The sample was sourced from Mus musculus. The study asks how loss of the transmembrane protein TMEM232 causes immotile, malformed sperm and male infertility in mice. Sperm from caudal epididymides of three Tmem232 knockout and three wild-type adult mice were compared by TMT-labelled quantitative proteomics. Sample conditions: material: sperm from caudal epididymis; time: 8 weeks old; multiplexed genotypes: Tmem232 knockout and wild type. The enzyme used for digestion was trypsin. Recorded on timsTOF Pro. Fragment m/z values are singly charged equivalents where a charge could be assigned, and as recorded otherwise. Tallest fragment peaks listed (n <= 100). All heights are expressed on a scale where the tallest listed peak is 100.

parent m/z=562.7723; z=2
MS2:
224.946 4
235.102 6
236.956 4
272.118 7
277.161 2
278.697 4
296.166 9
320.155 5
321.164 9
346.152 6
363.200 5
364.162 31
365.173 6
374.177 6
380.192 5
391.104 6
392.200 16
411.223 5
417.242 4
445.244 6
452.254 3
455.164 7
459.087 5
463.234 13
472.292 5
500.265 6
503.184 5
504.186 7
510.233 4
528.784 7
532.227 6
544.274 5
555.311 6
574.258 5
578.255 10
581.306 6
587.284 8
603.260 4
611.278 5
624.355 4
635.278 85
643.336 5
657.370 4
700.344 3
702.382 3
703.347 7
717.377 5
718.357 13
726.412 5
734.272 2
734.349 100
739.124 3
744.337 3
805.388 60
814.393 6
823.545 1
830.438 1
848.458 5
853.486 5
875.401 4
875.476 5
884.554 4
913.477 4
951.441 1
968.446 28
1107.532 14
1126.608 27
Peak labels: 364.162 y3, 463.234 y4, 578.255 y5, 635.278 y6, 734.349 y7, 805.388 y8, 968.446 y9, 320.155 b3, 346.152 y3-H2O, 951.441 y9-NH3
Best hit: GVYAVGDVC[Carbamidomethyl]GK (99%)
Share of listed intensity explained: 50%
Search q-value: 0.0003
Protein match: Glutathione reductase, mitochondrial (Gsr, P47791)
Protein's organism: Mus musculus
Neutral mass: 1123.530 Da
Residues the ladder does not order: G1-V2, C9-K11